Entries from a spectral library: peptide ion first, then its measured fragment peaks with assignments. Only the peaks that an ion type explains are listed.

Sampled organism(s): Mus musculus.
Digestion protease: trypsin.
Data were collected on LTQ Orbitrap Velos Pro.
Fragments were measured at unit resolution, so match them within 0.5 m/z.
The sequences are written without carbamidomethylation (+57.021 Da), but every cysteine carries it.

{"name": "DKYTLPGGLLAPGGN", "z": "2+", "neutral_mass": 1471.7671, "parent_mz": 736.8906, "peaks": {"327.23": [8.7, "y4-NH3+"], "344.09": [48.1, "y4+"], "415.12": [21.4, "y5+"], "416.27": [5.2, "y5+ 13C"], "508.23": [3.9, "b4+"], "528.23": [2.4, "y6+"], "593.24": [2.9, "a5+"], "603.29": [14.1, "b5-H2O+"], "621.32": [85.5, "b5+"], "622.38": [33.1, "b5+ 13C"], "641.40": [2.3, "y7+"], "701.42": [1.9, "b6-NH3+"], "728.07": [9.1, "prec-H2O++"], "835.53": [3.1, "y10-NH3+"], "852.47": [100.0, "y10+"], "853.46": [46.4, "y10+ 13C"], "945.49": [6.0, "b9+"], "946.51": [3.6, "b9+ 13C"], "1058.60": [20.1, "b10+"], "1059.60": [13.1, "b10+ 13C"], "1066.58": [2.2, "y12+"], "1111.76": [2.3, "b11-H2O+"], "1129.64": [66.8, "b11+"], "1130.61": [47.1, "b11+ 13C"]}}
Confidence: 0.99